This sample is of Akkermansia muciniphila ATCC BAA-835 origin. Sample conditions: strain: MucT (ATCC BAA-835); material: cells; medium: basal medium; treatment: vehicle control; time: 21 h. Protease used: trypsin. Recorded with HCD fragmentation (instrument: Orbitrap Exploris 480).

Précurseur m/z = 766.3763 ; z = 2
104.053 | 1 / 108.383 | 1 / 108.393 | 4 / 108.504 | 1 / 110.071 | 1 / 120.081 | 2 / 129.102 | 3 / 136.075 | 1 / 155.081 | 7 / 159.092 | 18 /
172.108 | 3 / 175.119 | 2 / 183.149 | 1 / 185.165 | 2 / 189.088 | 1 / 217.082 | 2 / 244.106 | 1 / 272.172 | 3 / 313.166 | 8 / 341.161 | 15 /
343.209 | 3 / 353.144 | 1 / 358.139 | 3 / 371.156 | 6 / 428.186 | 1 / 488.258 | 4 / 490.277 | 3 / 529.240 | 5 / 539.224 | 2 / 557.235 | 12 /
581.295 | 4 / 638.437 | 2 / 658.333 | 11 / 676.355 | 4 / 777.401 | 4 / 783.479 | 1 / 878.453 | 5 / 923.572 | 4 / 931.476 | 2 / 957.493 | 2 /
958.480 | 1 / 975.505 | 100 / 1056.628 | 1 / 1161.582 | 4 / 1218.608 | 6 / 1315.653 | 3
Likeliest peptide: TDPGWPTTWFAPR, probability 90%
Theoretical neutral mass: 1530.7256 Da; Error: +8.1 ppm; Explained intensity: 84%; Cleavages seen: 11 of 12; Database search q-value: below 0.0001; Taxon: Akkermansia muciniphila; Precursor neutral mass: 1530.738 Da; Order not fixed by the main ion series: T1-D2
Fragment annotation: y8 = 975.505 | imm. W = 159.092 | int(PGW) = 341.161 | b5 = 557.235 | y11^2 = 658.333 | int(PG) = 155.081 | b4 = 371.156 | y10 = 1218.608 | a5 = 529.240 | y7 = 878.453 | y9^2 = 581.295 | y8^2 = 488.258 | y5 = 676.355 | y9 = 1161.582 | y6 = 777.401 | y11 = 1315.653 | y2 = 272.172 | y3 = 343.209 | y4 = 490.277 | b5-18 = 539.224 | b2 = 217.082 | y8-18 = 957.493 | imm. F = 120.081 | y1 = 175.119 | y8-17 = 958.480 | b4-18 = 353.144 | a2 = 189.088 | int(GW) = 244.106